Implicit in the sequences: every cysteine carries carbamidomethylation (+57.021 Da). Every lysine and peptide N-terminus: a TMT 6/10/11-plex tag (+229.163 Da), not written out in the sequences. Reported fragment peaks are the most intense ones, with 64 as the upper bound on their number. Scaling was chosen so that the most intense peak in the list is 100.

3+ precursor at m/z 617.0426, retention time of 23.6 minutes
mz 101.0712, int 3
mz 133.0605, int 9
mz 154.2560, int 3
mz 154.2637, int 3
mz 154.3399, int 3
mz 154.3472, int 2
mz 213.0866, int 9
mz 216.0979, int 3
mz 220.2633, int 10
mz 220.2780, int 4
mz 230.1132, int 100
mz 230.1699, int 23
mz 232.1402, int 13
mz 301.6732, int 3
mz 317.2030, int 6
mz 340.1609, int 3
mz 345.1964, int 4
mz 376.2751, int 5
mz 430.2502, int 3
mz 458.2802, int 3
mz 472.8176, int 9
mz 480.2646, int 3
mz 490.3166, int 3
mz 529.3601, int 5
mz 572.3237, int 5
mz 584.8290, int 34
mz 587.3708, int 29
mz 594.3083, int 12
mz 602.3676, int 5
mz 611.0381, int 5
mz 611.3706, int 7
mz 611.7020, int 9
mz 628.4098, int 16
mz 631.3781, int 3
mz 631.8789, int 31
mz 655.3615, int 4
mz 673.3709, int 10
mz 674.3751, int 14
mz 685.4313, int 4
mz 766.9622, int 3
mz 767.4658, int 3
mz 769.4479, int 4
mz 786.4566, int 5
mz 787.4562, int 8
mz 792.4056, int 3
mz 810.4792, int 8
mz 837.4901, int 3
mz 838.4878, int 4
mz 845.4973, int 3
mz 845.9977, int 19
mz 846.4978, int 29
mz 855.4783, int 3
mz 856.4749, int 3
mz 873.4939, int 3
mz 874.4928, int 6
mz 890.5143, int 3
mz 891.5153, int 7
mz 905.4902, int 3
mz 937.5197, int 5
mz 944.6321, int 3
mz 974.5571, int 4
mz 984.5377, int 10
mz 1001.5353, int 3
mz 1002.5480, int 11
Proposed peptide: SYNPTIKPNK (prob. 99%)
Molecular formula: C76[13C]12H144N17[15N]3O22
Mass error: -1.0 ppm
Matched intensity: 32%
Backbone bonds with an ion: 8 of 9
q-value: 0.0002
Protein match: Acetolactate synthase (ilvB, A0A6P1ZJL3)
Protein positions: 180-189
Neutral mass: 1848.106 Da
Residues the ladder does not order: P4-T5
Ion assignments: 230.1699: intact tag; 317.2030: b1; 376.2751: y1; 472.8176: y4++; 480.2646: b2; 490.3166: y2; 529.3601: y5++; 587.3708: y3; 594.3083: b3; 611.0381: parent-H2O+++; 611.3706: parent-NH3+++; 611.7020: parent-NH3+++ iso1; 628.4098: y7++; 631.8789: b7++; 685.4313: y8++; 766.9622: y9++; 767.4658: y9++ iso1; 792.4056: b5; 905.4902: b6; 944.6321: y4

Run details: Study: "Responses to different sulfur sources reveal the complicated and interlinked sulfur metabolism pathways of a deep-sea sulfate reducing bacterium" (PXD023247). The origin of the sample is Oceanidesulfovibrio marinus. Sample details: run type: fraction series; strain: CS1; material: cells. Proteins were subjected to digestion with trypsin. Measured on Q Exactive Plus (HCD).